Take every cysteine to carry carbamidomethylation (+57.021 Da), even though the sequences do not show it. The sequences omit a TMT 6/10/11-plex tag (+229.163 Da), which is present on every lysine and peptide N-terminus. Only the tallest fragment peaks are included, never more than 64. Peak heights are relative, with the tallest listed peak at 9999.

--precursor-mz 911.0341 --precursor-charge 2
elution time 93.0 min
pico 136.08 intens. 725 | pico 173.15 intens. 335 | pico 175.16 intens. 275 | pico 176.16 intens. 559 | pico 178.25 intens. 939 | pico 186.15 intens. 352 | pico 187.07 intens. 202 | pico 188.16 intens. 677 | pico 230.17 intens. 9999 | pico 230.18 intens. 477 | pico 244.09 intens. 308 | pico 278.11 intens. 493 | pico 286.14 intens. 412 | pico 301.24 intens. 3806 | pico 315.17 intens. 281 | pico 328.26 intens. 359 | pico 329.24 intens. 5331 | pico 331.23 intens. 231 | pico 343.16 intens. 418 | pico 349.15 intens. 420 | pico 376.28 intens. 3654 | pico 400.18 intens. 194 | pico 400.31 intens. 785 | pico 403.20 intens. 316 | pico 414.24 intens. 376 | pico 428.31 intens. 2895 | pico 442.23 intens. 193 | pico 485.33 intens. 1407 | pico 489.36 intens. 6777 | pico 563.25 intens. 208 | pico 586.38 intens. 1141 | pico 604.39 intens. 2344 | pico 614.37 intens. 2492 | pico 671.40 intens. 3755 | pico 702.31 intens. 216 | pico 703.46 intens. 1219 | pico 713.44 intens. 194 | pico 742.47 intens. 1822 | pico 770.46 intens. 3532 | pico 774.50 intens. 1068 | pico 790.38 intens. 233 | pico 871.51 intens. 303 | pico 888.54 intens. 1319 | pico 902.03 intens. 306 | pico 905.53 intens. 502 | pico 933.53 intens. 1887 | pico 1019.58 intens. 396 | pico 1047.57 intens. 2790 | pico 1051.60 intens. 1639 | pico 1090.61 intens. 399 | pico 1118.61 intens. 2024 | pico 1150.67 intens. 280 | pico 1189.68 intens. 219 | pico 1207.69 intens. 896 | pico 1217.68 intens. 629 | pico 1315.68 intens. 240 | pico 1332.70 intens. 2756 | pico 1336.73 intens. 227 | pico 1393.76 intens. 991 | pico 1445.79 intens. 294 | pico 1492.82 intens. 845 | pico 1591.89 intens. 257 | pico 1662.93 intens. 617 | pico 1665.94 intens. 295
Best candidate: VVGEGVYNAVDIK
ID confidence: firm
Calculated mass: 1820.0449 Da
Source protein: UDP-N-acetylglucosamine 1-carboxyvinyltransferase (murA, B8FZ31)
Residues: 282-294
Taxon: Desulfitobacterium hafniense
Neutral mass: 1820.054 Da
Residues whose order the peaks leave open: none
Assigned peaks:
230.17 cleaved tag
489.36 y2
329.24 b1
301.24 a1
671.40 b5
376.28 y1
770.46 b6
428.31 b2
1047.57 b8
1332.70 b11
614.37 b4
604.39 y3
1118.61 b9
933.53 b7
742.47 a6
1051.60 y7
485.33 b3
888.54 y6
703.46 y4
586.38 y3-H2O
774.50 y5
1393.76 y11
1207.69 y9
1492.82 y12
400.31 a2
136.08 imm. Y
1217.68 b10
905.53 a7
278.11 int. YN
349.15 int. YNA
343.16 int. VGEG
286.14 int. VGE
1090.61 a9
1019.58 a8
244.09 int. GEG
902.03 p-H2O^2
871.51 y6-NH3
1445.79 b12
1150.67 y8
1315.68 b11-NH3
1336.73 y10
1189.68 y9-H2O
187.07 int. GE
400.18 int. NAVD

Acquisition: This one is from Desulfitobacterium hafniense DCB-2. Recorded for this sample: strain: DCB-2; material: cells; extract: OFF-Gel peptide fraction; fraction: 02. Enzyme used for proteolysis: trypsin. Tandem mass spectra were obtained on Orbitrap Fusion Lumos by means of HCD fragmentation.